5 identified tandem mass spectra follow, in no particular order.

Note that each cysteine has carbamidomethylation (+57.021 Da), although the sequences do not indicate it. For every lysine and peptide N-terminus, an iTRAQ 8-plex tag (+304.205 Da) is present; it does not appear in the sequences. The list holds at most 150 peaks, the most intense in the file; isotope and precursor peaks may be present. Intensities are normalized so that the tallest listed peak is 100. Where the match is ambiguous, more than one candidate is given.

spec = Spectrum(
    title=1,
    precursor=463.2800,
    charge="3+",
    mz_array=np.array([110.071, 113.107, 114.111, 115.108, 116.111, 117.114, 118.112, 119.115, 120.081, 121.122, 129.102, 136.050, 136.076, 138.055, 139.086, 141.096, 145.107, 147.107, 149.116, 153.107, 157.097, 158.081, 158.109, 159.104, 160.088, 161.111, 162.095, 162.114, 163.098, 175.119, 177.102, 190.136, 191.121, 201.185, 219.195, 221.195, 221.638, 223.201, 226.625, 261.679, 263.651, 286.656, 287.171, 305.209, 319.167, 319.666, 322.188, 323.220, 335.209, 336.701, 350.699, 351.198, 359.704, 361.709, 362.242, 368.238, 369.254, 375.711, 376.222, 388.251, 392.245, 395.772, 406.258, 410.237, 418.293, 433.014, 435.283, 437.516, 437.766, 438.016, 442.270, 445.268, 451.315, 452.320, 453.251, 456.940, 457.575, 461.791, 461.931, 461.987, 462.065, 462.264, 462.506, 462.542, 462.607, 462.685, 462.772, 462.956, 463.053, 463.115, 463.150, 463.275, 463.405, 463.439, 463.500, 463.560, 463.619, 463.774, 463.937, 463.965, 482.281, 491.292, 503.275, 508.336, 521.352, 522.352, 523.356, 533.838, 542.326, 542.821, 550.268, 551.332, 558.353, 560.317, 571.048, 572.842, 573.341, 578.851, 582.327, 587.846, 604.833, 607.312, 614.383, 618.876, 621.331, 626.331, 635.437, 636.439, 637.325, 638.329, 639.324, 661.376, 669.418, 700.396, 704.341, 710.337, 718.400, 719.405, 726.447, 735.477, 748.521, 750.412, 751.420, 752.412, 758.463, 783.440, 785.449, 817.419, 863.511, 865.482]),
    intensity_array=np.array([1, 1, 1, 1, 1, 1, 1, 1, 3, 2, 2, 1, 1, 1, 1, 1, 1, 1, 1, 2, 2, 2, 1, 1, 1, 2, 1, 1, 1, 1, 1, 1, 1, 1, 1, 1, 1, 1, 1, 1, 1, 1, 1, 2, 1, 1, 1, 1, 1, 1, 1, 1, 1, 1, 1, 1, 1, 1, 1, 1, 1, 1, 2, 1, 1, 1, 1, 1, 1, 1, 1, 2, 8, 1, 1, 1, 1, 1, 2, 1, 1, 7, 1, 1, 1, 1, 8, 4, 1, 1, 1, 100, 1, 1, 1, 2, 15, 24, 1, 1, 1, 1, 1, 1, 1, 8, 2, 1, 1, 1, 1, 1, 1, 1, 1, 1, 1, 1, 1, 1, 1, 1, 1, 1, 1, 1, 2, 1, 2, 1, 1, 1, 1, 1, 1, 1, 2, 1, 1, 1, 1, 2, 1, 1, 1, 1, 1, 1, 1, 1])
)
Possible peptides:
1) TPGTGFAK via the M+1 peak [0.95]
Calculated monoisotopic mass: 1385.8128 Da; From protein: phosphoglycerate dehydrogenase (PHATRDRAFT_45592, B7FY72)
Labelled peaks: 451.315: y1 | 522.352: y2 | 261.679: y2++ | 669.418: y3 | 335.209: y3++ | 726.447: y4 | 491.292: y7++ | 406.258: b1 | 661.376: b4 | 718.400: b5 | 482.281: y7-H2O++ | 542.326: b3-H2O | 700.396: b5-H2O | 456.940: precursor-H2O+++ | 305.209: cleaved tag | 113.107: reporter ion | 114.111: reporter ion | 115.108: reporter ion | 116.111: reporter ion | 117.114: reporter ion | 118.112: reporter ion | 119.115: reporter ion | 121.122: reporter ion | 452.320: y1 iso1 | 523.356: y2 iso1 | 719.405: b5 iso1

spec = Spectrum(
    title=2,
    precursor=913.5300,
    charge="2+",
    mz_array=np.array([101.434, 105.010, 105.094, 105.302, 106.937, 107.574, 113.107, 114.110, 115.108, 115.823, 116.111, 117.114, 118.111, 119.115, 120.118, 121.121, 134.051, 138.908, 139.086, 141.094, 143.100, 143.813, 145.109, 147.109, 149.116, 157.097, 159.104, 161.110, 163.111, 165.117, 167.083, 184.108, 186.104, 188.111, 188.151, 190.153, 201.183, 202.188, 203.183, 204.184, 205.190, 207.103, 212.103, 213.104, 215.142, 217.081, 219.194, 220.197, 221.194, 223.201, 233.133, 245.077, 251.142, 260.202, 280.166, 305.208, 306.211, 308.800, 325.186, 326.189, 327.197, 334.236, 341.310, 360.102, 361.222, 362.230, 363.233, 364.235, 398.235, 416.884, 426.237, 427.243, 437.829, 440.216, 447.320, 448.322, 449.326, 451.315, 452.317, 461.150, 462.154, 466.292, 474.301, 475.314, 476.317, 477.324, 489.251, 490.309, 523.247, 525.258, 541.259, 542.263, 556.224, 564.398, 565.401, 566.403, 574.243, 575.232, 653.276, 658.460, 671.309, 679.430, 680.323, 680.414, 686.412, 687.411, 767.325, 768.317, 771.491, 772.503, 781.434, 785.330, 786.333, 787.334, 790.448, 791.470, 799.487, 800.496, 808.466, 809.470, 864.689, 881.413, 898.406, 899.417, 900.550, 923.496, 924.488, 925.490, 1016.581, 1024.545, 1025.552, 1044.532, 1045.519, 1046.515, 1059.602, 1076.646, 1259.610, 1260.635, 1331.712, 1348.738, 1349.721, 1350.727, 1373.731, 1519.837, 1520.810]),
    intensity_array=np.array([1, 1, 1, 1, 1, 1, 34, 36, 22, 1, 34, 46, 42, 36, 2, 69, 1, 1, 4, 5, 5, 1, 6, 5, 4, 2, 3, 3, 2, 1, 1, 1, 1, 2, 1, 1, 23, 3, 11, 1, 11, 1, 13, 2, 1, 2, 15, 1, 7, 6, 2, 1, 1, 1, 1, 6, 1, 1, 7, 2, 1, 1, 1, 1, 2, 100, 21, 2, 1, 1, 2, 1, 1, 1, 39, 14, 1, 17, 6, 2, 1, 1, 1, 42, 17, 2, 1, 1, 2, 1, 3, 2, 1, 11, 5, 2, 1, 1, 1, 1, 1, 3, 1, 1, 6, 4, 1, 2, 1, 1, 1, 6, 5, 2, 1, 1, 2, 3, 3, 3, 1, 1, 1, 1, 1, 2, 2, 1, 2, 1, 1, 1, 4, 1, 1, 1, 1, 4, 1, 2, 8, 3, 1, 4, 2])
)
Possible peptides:
1) GIPNLTDEDIK via the M+3 peak [0.99]
Calculated monoisotopic mass: 1822.0298 Da; From protein: Nodulation protein E (PTTT1_LOCUS35120, A0A8J9SRF5)
Labelled peaks: 451.315: y1 | 564.398: y2 | 679.430: y3 | 808.466: y4 | 923.496: y5 | 1024.545: y6 | 1348.738: y9 | 362.230: b1 | 475.314: b2 | 686.412: b4 | 799.487: b5 | 900.550: b6 | 790.448: y4-H2O | 1331.712: y9-NH3 | 334.236: a1 | 447.320: a2 | 184.108: internal-PN-CO | 212.103: internal-PN | 217.081: internal-TD | 245.077: internal-DE | 325.186: internal-IPN | 360.102: internal-DED | 461.150: internal-TDED | 541.259: internal-PNLTD | 113.107: reporter ion | 114.110: reporter ion | 115.108: reporter ion | 116.111: reporter ion | 117.114: reporter ion | 118.111: reporter ion | 119.115: reporter ion | 120.118: reporter ion | 121.121: reporter ion | 213.104: internal-PN iso1 | 326.189: internal-IPN iso1 | 363.233: b1 iso1 | 364.235: b1 iso2 | 448.322: a2 iso1 | 449.326: a2 iso2 | 452.317: y1 iso1 | 462.154: internal-TDED iso1 | 476.317: b2 iso1 | 477.324: b2 iso2 | 542.263: internal-PNLTD iso1 | 565.401: y2 iso1 | 566.403: y2 iso2 | 687.411: b4 iso1 | 800.496: b5 iso1 | 809.470: y4 iso1 | 1025.552: y6 iso1

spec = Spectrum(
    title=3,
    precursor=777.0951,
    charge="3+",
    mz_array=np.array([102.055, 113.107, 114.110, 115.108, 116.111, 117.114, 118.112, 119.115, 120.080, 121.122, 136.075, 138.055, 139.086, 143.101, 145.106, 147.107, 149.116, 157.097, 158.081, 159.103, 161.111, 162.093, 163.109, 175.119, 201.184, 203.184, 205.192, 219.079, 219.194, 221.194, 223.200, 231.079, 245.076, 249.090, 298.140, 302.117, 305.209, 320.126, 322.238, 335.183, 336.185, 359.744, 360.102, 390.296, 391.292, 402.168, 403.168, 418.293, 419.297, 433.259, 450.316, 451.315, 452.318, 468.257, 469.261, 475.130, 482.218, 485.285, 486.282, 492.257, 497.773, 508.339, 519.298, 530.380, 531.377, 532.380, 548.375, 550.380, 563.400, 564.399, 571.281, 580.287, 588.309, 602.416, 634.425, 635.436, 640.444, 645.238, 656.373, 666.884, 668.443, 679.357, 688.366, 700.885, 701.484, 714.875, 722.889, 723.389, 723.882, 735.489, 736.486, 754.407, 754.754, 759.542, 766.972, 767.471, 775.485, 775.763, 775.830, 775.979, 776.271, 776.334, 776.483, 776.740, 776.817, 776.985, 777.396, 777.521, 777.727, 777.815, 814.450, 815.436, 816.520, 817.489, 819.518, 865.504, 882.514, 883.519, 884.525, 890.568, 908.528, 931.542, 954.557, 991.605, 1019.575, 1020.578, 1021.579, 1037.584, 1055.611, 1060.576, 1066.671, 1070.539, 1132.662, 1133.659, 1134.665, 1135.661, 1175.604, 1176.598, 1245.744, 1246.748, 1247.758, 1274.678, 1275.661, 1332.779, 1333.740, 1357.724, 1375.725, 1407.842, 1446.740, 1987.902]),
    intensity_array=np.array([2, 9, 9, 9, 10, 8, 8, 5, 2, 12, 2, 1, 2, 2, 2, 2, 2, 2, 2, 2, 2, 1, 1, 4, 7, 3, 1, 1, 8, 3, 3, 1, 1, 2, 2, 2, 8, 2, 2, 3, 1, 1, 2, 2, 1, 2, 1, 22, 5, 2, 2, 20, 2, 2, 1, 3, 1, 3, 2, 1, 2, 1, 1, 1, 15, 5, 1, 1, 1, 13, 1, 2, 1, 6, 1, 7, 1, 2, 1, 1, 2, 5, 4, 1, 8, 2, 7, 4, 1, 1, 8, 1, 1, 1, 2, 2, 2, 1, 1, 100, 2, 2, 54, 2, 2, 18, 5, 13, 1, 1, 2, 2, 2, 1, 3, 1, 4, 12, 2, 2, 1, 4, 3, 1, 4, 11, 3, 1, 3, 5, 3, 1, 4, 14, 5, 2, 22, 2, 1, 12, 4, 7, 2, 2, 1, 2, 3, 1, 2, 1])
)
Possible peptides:
1) LIAVDDQ[+0.9840]DVTAM[+15.9949]TAIK [0.99]
Calculated monoisotopic mass: 2328.2708 Da; From protein: PDZ domain-containing protein (PHATRDRAFT_47657, B7G4F8)
Labelled peaks: 451.315: y1 | 564.399: y2 | 635.436: y3 | 736.486: y4 | 883.519: y5 | 954.557: y6 | 1055.611: y7 | 418.293: b1 | 531.377: b2 | 602.416: b3 | 701.484: b4 | 816.520: b5 | 931.542: b6 | 1060.576: b7 | 1175.604: b8 | 1274.678: b9 | 1375.725: b10 | 1446.740: b11 | 359.744: y4-H2O++ | 819.518: y5-CH4SO | 865.504: y5-H2O | 433.259: y5-H2O++ | 991.605: y7-CH4SO | 1037.584: y7-H2O | 519.298: y7-H2O++ | 1357.724: b10-H2O | 390.296: a1 | 219.079: internal-AM[+15.9949] | 231.079: internal-M[+15.9949]T-H2O | 245.076: internal-DQ[+0.9840] | 249.090: internal-M[+15.9949]T | 302.117: internal-TAM[+15.9949]-H2O | 320.126: internal-TAM[+15.9949] | 360.102: internal-DDQ[+0.9840] | 475.130: internal-DDQ[+0.9840]D | 305.209: cleaved tag | 113.107: reporter ion | 114.110: reporter ion | 115.108: reporter ion | 116.111: reporter ion | 117.114: reporter ion | 118.112: reporter ion | 119.115: reporter ion | 121.122: reporter ion | 419.297: b1 iso1 | 452.318: y1 iso1 | 532.380: b2 iso1 | 884.525: y5 iso1 | 1176.598: b8 iso1

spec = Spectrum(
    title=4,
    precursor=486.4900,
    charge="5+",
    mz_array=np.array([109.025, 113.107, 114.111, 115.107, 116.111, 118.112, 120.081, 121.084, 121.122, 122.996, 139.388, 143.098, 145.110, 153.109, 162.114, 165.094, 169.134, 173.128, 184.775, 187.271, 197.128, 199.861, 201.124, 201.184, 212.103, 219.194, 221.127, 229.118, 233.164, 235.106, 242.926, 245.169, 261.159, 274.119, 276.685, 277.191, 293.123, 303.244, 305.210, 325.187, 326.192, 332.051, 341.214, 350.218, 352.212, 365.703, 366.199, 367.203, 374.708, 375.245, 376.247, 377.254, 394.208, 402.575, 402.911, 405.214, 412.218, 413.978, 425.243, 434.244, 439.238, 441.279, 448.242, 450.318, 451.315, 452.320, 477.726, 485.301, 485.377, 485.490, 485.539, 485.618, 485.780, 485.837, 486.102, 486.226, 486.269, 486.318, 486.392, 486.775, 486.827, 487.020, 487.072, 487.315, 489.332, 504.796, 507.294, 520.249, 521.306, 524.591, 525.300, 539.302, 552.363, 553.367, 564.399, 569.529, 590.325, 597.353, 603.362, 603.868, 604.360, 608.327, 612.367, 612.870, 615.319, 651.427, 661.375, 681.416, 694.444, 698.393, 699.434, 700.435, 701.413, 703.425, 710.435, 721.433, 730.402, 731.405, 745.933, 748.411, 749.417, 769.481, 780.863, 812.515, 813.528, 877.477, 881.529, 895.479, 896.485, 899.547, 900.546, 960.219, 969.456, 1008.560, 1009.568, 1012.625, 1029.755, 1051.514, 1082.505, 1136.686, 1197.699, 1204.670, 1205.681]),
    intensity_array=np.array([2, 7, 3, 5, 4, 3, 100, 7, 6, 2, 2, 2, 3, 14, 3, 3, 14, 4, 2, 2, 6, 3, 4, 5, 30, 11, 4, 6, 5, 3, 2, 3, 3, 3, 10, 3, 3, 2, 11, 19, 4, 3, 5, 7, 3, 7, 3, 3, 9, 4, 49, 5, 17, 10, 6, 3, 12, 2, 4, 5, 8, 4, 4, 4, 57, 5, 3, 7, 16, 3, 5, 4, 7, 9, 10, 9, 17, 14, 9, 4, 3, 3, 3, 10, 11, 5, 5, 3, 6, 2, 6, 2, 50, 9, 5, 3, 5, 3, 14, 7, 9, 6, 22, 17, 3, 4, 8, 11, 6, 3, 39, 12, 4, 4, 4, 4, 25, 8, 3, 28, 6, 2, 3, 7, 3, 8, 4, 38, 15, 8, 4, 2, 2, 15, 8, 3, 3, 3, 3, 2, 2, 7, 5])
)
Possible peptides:
1) ALDGSFLPVPNLSIFTK via the M+1 peak [0.99]
Calculated monoisotopic mass: 2426.4035 Da; From protein: urease (PHATRDRAFT_29702, B7G7W5)
Labelled peaks: 451.315: y1 | 552.363: y2 | 276.685: y2++ | 699.434: y3 | 350.218: y3++ | 812.515: y4 | 899.547: y5 | 1012.625: y6 | 612.367: y8++ | 376.247: b1 | 489.332: b2 | 661.375: b4 | 748.411: b5 | 895.479: b6 | 1008.560: b7 | 1204.670: b9 | 681.416: y3-H2O | 341.214: y3-H2O++ | 881.529: y5-H2O | 603.362: y8-H2O++ | 701.413: y10-H2O++ | 730.402: b5-H2O | 877.477: b6-H2O | 169.134: internal-PV-CO | 173.128: internal-LS-CO | 197.128: internal-PV | 201.124: internal-LS | 212.103: internal-PN | 229.118: internal-LD | 233.164: internal-FL-CO | 235.106: internal-SF | 261.159: internal-FL | 325.187: internal-PNL | 405.214: internal-GSFL | 412.218: internal-PNLS | 521.306: internal-PVPNL | 525.300: internal-PNLSI | 305.210: cleaved tag | 113.107: reporter ion | 114.111: reporter ion | 115.107: reporter ion | 116.111: reporter ion | 118.112: reporter ion | 121.122: reporter ion | 326.192: internal-PNL iso1 | 377.254: b1 iso1 | 452.320: y1 iso1 | 553.367: y2 iso1 | 603.868: y8-H2O++ iso1 | 612.870: y8++ iso1 | 700.435: y3 iso1 | 731.405: b5-H2O iso1 | 749.417: b5 iso1 | 896.485: b6 iso1 | 900.546: y5 iso1 | 1009.568: b7 iso1 | 1205.681: b9 iso1

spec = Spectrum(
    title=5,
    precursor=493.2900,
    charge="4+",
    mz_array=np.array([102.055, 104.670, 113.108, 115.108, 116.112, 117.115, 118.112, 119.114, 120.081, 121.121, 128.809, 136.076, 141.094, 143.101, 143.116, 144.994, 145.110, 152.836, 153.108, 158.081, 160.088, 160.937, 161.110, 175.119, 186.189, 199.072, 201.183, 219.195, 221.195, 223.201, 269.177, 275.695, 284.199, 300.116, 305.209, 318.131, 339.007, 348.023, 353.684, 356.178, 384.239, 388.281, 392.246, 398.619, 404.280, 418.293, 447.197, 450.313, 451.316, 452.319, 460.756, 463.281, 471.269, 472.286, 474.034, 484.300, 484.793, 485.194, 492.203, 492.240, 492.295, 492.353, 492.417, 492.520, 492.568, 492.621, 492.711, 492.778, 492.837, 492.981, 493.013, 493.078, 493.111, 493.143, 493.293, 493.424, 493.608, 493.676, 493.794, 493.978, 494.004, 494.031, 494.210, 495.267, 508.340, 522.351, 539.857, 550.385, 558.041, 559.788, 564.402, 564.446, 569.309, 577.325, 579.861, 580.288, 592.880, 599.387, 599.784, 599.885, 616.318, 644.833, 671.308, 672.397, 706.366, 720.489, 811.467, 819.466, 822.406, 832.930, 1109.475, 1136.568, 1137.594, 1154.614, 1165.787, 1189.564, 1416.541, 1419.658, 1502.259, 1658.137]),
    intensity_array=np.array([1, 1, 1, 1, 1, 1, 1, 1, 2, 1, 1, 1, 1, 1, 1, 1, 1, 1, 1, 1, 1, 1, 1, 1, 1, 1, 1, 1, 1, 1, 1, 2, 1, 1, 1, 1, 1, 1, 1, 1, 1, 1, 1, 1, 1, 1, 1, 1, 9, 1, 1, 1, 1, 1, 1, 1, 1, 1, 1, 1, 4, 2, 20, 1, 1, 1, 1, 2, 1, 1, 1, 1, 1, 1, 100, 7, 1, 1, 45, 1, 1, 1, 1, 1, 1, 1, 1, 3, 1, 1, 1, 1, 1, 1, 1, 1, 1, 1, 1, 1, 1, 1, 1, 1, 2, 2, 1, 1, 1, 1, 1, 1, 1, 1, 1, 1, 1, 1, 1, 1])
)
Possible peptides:
1) SANELTSEIGLVK via the M+1 peak [0.99]
Calculated monoisotopic mass: 1968.1353 Da; From protein: Uncharacterized protein (PHATRDRAFT_42505, B7FRI6)
Labelled peaks: 451.316: y1 | 550.385: y2 | 275.695: y2++ | 720.489: y4 | 392.246: b1 | 463.281: b2 | 577.325: b3 | 706.366: b4 | 1136.568: b8 | 300.116: internal-TSE-H2O | 318.131: internal-TSE | 102.055: immonium E | 113.108: reporter ion | 115.108: reporter ion | 116.112: reporter ion | 117.115: reporter ion | 118.112: reporter ion | 119.114: reporter ion | 121.121: reporter ion | 452.319: y1 iso1

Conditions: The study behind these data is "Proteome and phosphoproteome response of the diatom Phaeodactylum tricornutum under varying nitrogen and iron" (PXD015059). The sample derives from Phaeodactylum tricornutum. The peptides come from proteins digested with trypsin. Which instrument? LTQ Orbitrap Velos.